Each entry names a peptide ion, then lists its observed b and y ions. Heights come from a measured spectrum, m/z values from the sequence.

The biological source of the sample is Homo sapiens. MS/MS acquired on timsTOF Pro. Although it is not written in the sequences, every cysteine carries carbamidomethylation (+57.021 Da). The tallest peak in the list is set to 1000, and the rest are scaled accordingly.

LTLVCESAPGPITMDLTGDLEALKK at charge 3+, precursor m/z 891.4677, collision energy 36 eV
1434.751[52] <y_13>
1333.703[125] <y_12>
1280.156[52] <y_24^2+>
1229.632[234] <y_23^2+>
1202.663[57] <y_11>
1173.090[302] <y_22^2+>
1125.561[214] <b_11>
1123.556[781] <y_21^2+>
1087.636[245] <y_10>
1043.540[109] <y_20^2+>
1028.508[141] <b_10>
979.019[52] <y_19^2+>
974.552[474] <y_9>
971.487[385] <b_9>
935.503[339] <y_18^2+>
899.985[1000] <y_17^2+>
874.434[245] <b_8>
873.504[427] <y_8>
851.458[219] <y_16^2+>
816.483[125] <y_7>
803.397[229] <b_7>
717.879[250] <y_13^2+>
716.365[401] <b_6>
701.456[104] <y_6>
667.355[432] <y_12^2+>
588.372[266] <y_5>
587.322[255] <b_5>
544.322[125] <y_10^2+>
459.329[120] <y_4>
437.256[312] <y_8^2+>
427.292[578] <b_4>
328.223[750] <b_3>
215.139[286] <b_2>

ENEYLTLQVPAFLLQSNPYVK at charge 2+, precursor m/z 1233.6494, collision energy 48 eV
1475.826[1000] <y_13>
1376.757[420] <y_12>
1090.542[980] <b_9>
863.415[500] <b_7>
750.330[480] <b_6>
707.372[540] <y_6>
649.283[740] <b_5>
620.340[820] <y_5>
536.199[640] <b_4>
506.297[520] <y_4>
409.245[260] <y_3>
373.135[480] <b_3>

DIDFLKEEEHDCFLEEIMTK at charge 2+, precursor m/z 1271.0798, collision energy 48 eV
1010.523[189] <y_8>
990.478[924] <b_8>
861.435[887] <b_7>
750.370[1000] <y_6>
621.328[585] <y_5>
604.298[604] <b_5>
492.285[962] <y_4>
491.214[453] <b_4>
379.201[812] <y_3>
344.145[906] <b_3>

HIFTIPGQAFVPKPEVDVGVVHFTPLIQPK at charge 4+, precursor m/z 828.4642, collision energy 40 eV
1301.723[232] <y_24^2+>
1211.657[354] <b_11>
1173.665[444] <y_21^2+>
1112.589[404] <b_10>
1100.130[111] <y_20^2+>
1080.620[273] <y_9>
1066.581[687] <b_20^2+>
1050.596[434] <y_19^2+>
1017.046[293] <b_19^2+>
1002.070[293] <y_18^2+>
965.520[313] <b_9>
943.561[354] <y_8>
939.001[879] <b_17^2+>
938.022[414] <y_17^2+>
894.483[263] <b_8>
881.488[212] <b_16^2+>
796.493[444] <y_7>
767.432[424] <b_14^2+>
766.425[565] <b_7>
717.927[748] <y_13^2+>
695.445[242] <y_6>
668.393[101] <y_12^2+>
639.882[101] <y_11^2+>
612.350[1000] <b_5>
540.814[596] <y_9^2+>
499.266[242] <b_4>
485.308[232] <y_4>
483.264[707] <b_9^2+>
447.745[242] <b_8^2+>
398.219[283] <b_3>
372.224[565] <y_3>
251.150[505] <b_2>
244.166[475] <y_2>

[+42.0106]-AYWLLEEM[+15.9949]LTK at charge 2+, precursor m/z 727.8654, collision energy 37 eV
992.533[271] <y_8>
879.449[631] <y_7>
766.365[967] <y_6>
689.366[418] <b_5>
637.323[205] <y_5>
576.282[377] <b_4>
508.280[533] <y_4>
463.198[1000] <b_3>
248.160[820] <y_2>

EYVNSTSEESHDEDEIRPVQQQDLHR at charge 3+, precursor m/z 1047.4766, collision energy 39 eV
1318.103[468] <y_22^2+>
1224.063[726] <y_20^2+>
759.910[210] <y_12^2+>
695.389[613] <y_11^2+>
694.304[339] <b_6>
506.225[709] <b_4>
392.182[1000] <b_3>
293.113[774] <b_2>

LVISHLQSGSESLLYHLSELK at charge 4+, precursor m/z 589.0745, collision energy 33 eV
1238.638[245] <b_12>
1115.646[79] <y_9>
1022.563[278] <b_10>
1014.523[391] <y_18^2+>
1002.562[371] <y_8>
939.510[66] <b_17^2+>
902.478[384] <y_16^2+>
889.478[404] <y_7>
845.936[93] <y_15^2+>
791.477[364] <b_7>
781.907[318] <y_14^2+>
726.414[629] <y_6>
666.364[411] <y_11^2+>
663.419[384] <b_6>
601.843[569] <y_10^2+>
589.356[1000] <y_5>
550.335[73] <b_5>
476.271[278] <y_4>
396.242[305] <b_7^2+>
389.239[364] <y_3>
363.711[430] <y_6^2+>
260.197[417] <y_2>
213.160[563] <b_2>

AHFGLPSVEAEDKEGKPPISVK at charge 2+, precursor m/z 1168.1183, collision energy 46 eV
938.473[167] <b_9>
825.519[233] <y_8>
768.498[917] <y_7>
640.403[183] <y_6>
543.350[783] <y_5>
526.277[333] <b_5>
413.193[733] <b_4>
209.103[1000] <b_2>

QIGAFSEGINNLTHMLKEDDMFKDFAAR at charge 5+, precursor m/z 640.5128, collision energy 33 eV
1345.675[177] <b_13>
1233.599[144] <y_21^2+>
1215.546[65] <y_10>
1148.546[85] <y_19^2+>
1100.519[242] <y_9>
1034.503[216] <y_17^2+>
992.501[203] <b_18^2+>
985.492[144] <y_8>
977.961[144] <y_16^2+>
927.437[281] <y_15^2+>
858.908[281] <y_14^2+>
854.452[294] <y_7>
807.391[235] <b_15^2+>
793.388[320] <y_13^2+>
790.373[288] <b_8>
736.846[444] <y_12^2+>
733.352[72] <b_7>
707.383[229] <y_6>
672.798[497] <y_11^2+>
608.277[288] <y_10^2+>
604.309[497] <b_6>
579.289[1000] <y_5>
550.763[327] <y_9^2+>
517.277[255] <b_5>
493.250[386] <y_8^2+>
464.262[686] <y_4>
427.730[451] <y_7^2+>
370.208[373] <b_4>
354.195[346] <y_6^2+>
317.193[144] <y_3>
299.171[229] <b_3>
246.156[65] <y_2>
242.150[379] <b_2>